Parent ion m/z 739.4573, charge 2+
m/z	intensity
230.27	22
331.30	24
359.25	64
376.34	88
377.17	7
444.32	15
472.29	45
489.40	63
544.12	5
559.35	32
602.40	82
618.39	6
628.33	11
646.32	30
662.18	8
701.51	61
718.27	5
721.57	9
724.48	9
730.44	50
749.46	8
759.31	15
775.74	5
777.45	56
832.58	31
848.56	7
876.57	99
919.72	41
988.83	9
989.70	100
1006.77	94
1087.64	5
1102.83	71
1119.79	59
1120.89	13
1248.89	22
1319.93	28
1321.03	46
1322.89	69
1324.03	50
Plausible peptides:
1) [+229.1629]-EISSMVLIK[+229.1629]: 99%
Modified residues: a TMT 6/10/11-plex tag on the N-terminus and a TMT 6/10/11-plex tag on K9
Formula: C61[13C]8H122N12[15N]2O18S
Share of listed intensity explained: 80%
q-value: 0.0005
Measured neutral mass: 1476.900 Da
Specificity: one end was not made by the enzyme
Assigned peaks: 376.34 y1 | 489.40 y2 | 602.40 y3 | 701.51 y4 | 832.58 y5 | 919.72 y6 | 1006.77 y7 | 1119.79 y8 | 359.25 b1 | 472.29 b2 | 559.35 b3 | 646.32 b4 | 777.45 b5 | 876.57 b6 | 989.70 b7 | 1102.83 b8 | 628.33 b4-H2O | 759.31 b5-H2O | 331.30 a1 | 444.32 a2 | 618.39 a4 | 749.46 a5 | 848.56 a6 | 730.44 parent-H2O++ | 377.17 y1 M+1 | 1120.89 y8 M+1

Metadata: The sample derives from Paratrimastix pyriformis. Sample conditions: material: cells; tmt channels: differential centrifugation subcellular fractions (LOPIT). Digestion was done with trypsin. Fragmentation was carried out by CID, with Orbitrap Fusion as the instrument. The fragment scans are low resolution (about ±0.5 m/z).